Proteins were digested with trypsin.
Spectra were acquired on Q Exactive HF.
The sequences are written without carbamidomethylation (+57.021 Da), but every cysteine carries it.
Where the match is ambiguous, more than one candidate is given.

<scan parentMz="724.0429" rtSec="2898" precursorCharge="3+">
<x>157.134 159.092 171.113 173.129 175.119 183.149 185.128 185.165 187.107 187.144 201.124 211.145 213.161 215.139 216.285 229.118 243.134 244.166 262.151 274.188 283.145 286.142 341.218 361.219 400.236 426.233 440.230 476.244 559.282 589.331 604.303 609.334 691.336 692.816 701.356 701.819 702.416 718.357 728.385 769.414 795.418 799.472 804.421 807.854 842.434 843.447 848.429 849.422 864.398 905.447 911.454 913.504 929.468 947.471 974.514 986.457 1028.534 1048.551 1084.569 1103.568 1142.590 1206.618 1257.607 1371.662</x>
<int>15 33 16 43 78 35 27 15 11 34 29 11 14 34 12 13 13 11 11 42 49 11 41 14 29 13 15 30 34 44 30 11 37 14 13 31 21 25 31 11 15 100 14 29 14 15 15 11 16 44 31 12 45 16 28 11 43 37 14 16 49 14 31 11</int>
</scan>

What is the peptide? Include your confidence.
  SIEREINSVNDNPLIDVSR (99%)

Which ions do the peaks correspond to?
a2 at 173.129, y1 at 175.119, int(PL-CO) at 183.149, int(SV) at 187.107, b2 at 201.124, int(PL) at 211.145, int(IE-CO) at 215.139, int(ID) at 229.118, int(IE) at 243.134, y2 at 262.151, y3 at 361.219, y7^2+ at 400.236, y4 at 476.244, y5 at 589.331, y6 at 702.416, prec-NH3^3+ at 718.357, b6 at 728.385, y14-H2O^2+ at 769.414, y7 at 799.472, b7 at 842.434, b16^2+ at 905.447, b8-H2O at 911.454, y8 at 913.504, b8 at 929.468, b9 at 1028.534, b10 at 1142.590, b11 at 1257.607, b12 at 1371.662

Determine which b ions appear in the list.
b2, b6, b7, b8, b9, b10, b11, b12 and b16.